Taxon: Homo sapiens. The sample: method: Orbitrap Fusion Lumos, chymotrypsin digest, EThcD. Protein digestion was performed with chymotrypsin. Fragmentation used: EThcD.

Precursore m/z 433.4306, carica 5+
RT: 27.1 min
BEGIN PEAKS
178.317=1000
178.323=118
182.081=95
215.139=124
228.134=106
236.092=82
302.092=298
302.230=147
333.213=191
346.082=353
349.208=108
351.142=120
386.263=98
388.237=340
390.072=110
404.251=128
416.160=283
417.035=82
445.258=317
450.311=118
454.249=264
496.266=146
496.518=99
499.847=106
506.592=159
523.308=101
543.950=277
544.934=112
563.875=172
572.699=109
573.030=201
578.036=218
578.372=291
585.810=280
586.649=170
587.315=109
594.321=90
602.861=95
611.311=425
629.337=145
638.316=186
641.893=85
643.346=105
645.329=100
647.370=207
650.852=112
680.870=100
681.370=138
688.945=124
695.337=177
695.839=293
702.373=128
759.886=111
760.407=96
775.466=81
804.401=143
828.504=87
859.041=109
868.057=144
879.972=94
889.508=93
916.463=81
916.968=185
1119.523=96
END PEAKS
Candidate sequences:
1. LTTAKDKNRWEDPGKQLY	99%
Monoisotopic mass: 2162.1120 Da; Mass error: +2.1 ppm; Explained intensity: 42%; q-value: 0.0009; Protein's organism: Homo sapiens; Order taken from the database: L1-T2, W10-E11, D12-G14
Labelled peaks: y1 at 182.081; z7 at 804.401; z9 at 1119.523; z10++ at 638.316; z11++ at 695.337; z12+++ at 506.592; z13+++ at 544.934; z15++ at 916.463; z15+++ at 611.311; b2 at 215.139; c3 at 333.213; c4 at 404.251; c6 at 647.370; c7 at 775.466; c7++ at 388.237; c8 at 889.508; c8++ at 445.258; c9++ at 523.308; c9+++ at 349.208; c11++ at 680.870; c11+++ at 454.249; c14+++ at 543.950; c15+++ at 586.649; c16+++ at 629.337; c11++ 13C at 681.370; z11++ 13C at 695.839